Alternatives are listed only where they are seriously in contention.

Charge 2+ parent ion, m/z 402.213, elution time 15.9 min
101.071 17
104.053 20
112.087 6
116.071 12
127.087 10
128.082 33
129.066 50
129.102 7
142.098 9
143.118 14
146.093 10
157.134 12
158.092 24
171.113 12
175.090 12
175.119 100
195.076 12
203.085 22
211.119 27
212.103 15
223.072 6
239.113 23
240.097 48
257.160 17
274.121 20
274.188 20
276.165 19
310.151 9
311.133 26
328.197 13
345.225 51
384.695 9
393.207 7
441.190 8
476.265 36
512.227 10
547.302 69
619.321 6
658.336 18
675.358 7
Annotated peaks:
| m/z | ion |
|---|---|
| 175.119 | y1 +R |
| 274.188 | y2 +V |
| 345.225 | y3 +A |
| 476.265 | y4 +M |
| 547.302 | y5 +A |
| 675.358 | y6 +Q |
| 158.092 | y1-NH3 |
| 257.160 | y2-NH3 |
| 328.197 | y3-NH3 |
| 658.336 | y6-NH3 |
| 239.113 | b2-H2O |
| 240.097 | b2-NH3 |
| 310.151 | b3-H2O |
| 311.133 | b3-NH3 |
| 441.190 | b4-H2O |
| 512.227 | b5-H2O |
| 101.071 | a1 |
| 393.207 | prec-H2O²⁺ |
| 143.118 | internal AV-CO |
| 171.113 | internal AV |
| 175.090 | internal AM-CO |
| 203.085 | internal AM |
| 274.121 | internal AMA |
| 104.053 | M immonium |
| 112.087 | R-NH3 immonium |
Peptide candidates: {"QQAMAVR": "99%"}
PTMs: none; Chemical formula: C32H58N12O10S; Calculated monoisotopic mass: 802.4120 Da; Explained intensity: 72%; Bond coverage: 6 of 6; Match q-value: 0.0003; Observed mass: 802.411 Da; Stretches of unproven order: none

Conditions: The sample comes from Drosophila melanogaster. Recorded for this sample: extract: affinity pull-down. Digested with trypsin. Acquired on Q Exactive with HCD.